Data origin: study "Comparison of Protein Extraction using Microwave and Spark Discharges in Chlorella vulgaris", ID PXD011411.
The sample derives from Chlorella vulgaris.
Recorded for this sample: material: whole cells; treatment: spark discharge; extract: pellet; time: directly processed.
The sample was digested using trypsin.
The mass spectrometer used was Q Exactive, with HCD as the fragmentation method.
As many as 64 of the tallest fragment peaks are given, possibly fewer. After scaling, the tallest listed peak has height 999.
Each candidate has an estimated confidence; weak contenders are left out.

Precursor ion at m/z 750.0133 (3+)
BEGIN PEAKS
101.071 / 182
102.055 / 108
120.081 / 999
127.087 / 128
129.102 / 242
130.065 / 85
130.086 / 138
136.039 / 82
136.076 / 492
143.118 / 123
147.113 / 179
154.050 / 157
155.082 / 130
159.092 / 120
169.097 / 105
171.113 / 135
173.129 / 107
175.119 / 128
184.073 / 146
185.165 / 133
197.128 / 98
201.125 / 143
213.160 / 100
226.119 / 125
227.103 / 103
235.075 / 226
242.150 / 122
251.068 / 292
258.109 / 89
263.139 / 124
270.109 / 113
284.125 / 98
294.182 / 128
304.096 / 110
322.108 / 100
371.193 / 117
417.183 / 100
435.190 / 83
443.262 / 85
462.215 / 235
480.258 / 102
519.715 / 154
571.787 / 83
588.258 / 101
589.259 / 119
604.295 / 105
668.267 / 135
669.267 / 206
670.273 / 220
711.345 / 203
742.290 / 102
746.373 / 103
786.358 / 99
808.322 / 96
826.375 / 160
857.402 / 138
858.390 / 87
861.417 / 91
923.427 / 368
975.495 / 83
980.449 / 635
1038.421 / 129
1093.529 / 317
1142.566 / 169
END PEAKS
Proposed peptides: {"SM[Oxidation]SISGDNFTVIGPDGSAW[Oxidation]FK": "very low, 35%", "anything else": "medium, 65%"}
Peak assignments: 147.113: y1, 294.182: y2, 711.345: y6, 826.375: y7, 923.427: y8, 462.215: y8^2, 980.449: y9, 1093.529: y10, 235.075: b2, 322.108: b3, 435.190: b4, 808.322: b8, 129.102: y1-18, 130.086: y1-17, 258.109: b3-64, 304.096: b3-18, 371.193: b4-64, 417.183: b4-18, 1038.421: b10-18, 127.087: int(GP-28), 143.118: int(IG-28), 155.082: int(GP), 171.113: int(IG), 173.129: int(SI-28), 185.165: int(VI-28), 201.125: int(SI), 213.160: int(VI), 270.109: int(GPD), 120.081: imm. F, 159.092: imm. W